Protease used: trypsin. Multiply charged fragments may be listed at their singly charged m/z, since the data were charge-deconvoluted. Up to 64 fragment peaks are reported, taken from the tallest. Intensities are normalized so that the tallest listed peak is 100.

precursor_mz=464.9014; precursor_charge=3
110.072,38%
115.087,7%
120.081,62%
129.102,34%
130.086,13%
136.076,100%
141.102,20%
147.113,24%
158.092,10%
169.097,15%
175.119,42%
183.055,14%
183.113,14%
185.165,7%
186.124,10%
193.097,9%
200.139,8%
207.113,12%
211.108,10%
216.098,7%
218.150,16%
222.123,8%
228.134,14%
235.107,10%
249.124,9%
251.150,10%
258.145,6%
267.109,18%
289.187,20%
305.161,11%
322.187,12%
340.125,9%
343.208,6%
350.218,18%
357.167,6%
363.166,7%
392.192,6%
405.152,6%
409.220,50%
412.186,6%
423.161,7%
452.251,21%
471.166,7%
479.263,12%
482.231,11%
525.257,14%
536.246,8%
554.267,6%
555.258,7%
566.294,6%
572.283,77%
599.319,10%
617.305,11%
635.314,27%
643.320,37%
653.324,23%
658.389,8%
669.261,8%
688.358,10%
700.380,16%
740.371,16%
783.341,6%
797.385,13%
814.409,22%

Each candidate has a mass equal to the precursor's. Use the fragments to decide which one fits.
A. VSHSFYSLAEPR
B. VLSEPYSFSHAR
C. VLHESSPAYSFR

C
In terms of matched b and y ions, the counts are 1 for A, 2 for B and 10 for C.

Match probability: 99%
What each peak is: y1 +R 175.119, y2 +F 322.187, y3 +S 409.220, y4 +Y 572.283, y5 +A 643.320, y6 +P 740.371, b3 +VLH 350.218, b4 +E 479.263, b5 +S 566.294, b6 +S 653.324, y1-NH3 158.092, y2-NH3 305.161, y3-NH3 392.192, y4-H2O 554.267, y4-NH3 555.258, b6-H2O 635.314, a2 185.165, internal PA-CO 141.102, internal PA 169.097, internal AY-CO 207.113, internal AY 235.107, internal LH 251.150, internal HE 267.109, H immonium 110.072, F immonium 120.081, Y immonium 136.076